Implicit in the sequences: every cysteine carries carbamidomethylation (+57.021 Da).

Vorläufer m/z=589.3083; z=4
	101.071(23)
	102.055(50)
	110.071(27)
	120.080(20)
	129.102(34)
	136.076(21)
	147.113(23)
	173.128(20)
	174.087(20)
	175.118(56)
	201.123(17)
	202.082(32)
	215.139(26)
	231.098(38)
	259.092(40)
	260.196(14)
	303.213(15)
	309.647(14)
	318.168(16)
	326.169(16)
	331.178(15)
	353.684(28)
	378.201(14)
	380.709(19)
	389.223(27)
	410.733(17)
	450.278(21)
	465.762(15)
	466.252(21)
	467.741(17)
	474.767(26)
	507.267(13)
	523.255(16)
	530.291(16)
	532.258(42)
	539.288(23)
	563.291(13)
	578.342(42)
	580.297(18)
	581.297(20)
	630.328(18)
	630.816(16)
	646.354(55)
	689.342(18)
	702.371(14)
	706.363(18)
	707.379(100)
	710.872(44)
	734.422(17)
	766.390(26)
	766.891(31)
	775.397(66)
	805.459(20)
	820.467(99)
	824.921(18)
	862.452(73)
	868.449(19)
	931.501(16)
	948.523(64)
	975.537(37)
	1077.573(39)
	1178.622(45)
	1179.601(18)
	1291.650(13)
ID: [+42.0106]-QKHAQAVEELTEQLEQFKR, 0.99
Mods: acetylation on the N-terminus | Elemental formula: C102H164N30O34 | Mass error: +0.6 ppm | Bond coverage: 15 of 18 | Protein: Myosin-11 (MYH11, P35749) | Location: 1199-1217 | Residues the ladder does not order: Q1-A4
Explained peaks:
  707.38 y5
  820.47 y6
  775.40 y12²⁺
  948.52 y7
  175.12 y1
  646.35 y10²⁺
  102.06 imm(E)
  1178.62 y9
  710.87 y11²⁺
  532.26 b9²⁺
  578.34 y4
  259.09 int. EE
  1077.57 y8
  231.10 int. TE
  766.89 y12-NH3²⁺
  353.68 b6²⁺
  110.07 imm(H)
  474.77 y7²⁺
  766.39 y12-H2O²⁺
  215.14 int. LT
  539.29 y8²⁺
  101.07 imm(Q)
  450.28 y3
  466.25 y7-NH3²⁺
  581.30 y9-NH3²⁺
  120.08 imm(F)
  630.33 b11-H2O²⁺
  580.30 b10-NH3²⁺
  706.36 b6
  689.34 b6-NH3
  824.92 y13²⁺
  467.74 b8²⁺
  410.73 y6²⁺
  931.50 y7-NH3
  630.82 b11-NH3²⁺
  530.29 y8-H2O²⁺
  318.17 b5²⁺
  523.26 b9-H2O²⁺
  465.76 y7-H2O²⁺
  303.21 y2
  702.37 y11-NH3²⁺
  507.27 b4

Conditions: This one is from Homo sapiens. Cleavage enzyme: trypsin. Fragmentation was done with HCD.